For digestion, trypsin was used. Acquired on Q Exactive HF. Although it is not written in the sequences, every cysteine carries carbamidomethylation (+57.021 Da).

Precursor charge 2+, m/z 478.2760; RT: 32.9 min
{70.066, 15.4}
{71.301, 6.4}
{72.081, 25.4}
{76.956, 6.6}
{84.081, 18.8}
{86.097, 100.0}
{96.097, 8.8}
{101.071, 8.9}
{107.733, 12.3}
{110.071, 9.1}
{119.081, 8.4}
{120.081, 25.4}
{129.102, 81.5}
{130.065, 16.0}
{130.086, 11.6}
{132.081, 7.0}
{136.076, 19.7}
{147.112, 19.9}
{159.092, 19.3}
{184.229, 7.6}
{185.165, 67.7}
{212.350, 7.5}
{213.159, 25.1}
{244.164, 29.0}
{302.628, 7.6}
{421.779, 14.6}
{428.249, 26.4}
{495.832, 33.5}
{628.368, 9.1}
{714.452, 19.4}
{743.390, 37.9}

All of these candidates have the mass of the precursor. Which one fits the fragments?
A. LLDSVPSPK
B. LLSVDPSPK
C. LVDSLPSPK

Option C: LVDSLPSPK.

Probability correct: 99%
Peak labels:
86.097: imm. L/I
129.102: y1-18
185.165: a2
743.390: y7
244.164: y2
428.249: y4
72.081: imm. V
213.159: b2
147.112: y1
84.081: imm. K-17
70.066: imm. P
130.086: y1-17
628.368: y6